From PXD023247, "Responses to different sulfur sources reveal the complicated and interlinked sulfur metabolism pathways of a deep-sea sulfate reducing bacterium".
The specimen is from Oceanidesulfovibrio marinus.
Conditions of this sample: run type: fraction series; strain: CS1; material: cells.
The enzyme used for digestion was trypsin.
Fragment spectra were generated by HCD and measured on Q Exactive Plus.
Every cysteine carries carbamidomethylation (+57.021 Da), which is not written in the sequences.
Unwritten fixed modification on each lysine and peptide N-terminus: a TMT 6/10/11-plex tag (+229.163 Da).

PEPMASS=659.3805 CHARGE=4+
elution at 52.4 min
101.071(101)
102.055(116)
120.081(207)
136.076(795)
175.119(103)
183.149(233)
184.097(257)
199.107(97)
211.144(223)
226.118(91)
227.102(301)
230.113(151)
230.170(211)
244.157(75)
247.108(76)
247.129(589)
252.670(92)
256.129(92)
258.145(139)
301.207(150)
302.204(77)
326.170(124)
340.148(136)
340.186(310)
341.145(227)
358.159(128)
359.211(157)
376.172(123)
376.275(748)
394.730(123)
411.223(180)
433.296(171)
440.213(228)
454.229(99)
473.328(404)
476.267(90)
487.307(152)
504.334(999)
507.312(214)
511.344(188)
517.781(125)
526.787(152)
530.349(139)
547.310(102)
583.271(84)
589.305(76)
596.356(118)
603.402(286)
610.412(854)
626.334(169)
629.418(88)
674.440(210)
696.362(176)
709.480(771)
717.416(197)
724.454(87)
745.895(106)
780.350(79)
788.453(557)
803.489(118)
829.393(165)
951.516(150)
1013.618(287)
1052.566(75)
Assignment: M(ox)VALGAYTQATGVLPLEAVQK, 0.99
Elemental formula: C113[13C]8H202N26[15N]2O34S; Calculated monoisotopic mass: 2633.4868 Da; Error: +2.3 ppm; Explained intensity: 45%; Cleavages seen: 11 of 20; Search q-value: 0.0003; Protein: 2-oxoacid:ferredoxin oxidoreductase subunit gamma (DQK91_04195, A0A6P1ZJW5); Position in protein: 132-152; Observed mass: 2633.493 Da; Peptide ends: one end was not made by the enzyme
Peak annotations:
101.07 → Q immonium
102.06 → E immonium
136.08 → Y immonium
230.11 → ATG internal
230.17 → tag ion
244.16 → y2-NH3(2+)
252.67 → y2(2+)
258.15 → TGV internal
302.20 → y3(2+)
340.19 → PLE internal
376.28 → y1
411.22 → PLEA internal
487.31 → y2-NH3
504.33 → y2
507.31 → y7(2+)
547.31 → b3
603.40 → y3
674.44 → y4
717.42 → b5
724.45 → b6-CH4SO
788.45 → b6
803.49 → y5
951.52 → b7
1013.62 → y7
1052.57 → b8